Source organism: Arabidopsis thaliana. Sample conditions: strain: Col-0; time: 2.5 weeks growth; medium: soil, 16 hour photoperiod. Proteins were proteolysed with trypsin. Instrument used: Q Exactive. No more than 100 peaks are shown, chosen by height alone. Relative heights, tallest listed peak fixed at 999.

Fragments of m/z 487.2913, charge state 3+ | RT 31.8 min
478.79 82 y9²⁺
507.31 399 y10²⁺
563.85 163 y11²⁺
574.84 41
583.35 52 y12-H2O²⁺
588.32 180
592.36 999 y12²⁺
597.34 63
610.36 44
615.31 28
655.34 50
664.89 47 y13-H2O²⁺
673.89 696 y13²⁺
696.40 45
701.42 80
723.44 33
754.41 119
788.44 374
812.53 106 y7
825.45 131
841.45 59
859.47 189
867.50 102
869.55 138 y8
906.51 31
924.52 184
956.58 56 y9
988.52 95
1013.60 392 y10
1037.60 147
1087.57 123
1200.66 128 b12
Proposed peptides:
* IYGLGSGPKVEVLK - very strong
Calculated mass: 1458.8446 Da; Precursor mass error: +5.1 ppm; Cleavages seen: 8 of 13; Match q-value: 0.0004; From protein: Ribosomal RNA small subunit methyltransferase G (At2g45990, A0A178W200); Neutral mass: 1458.852 Da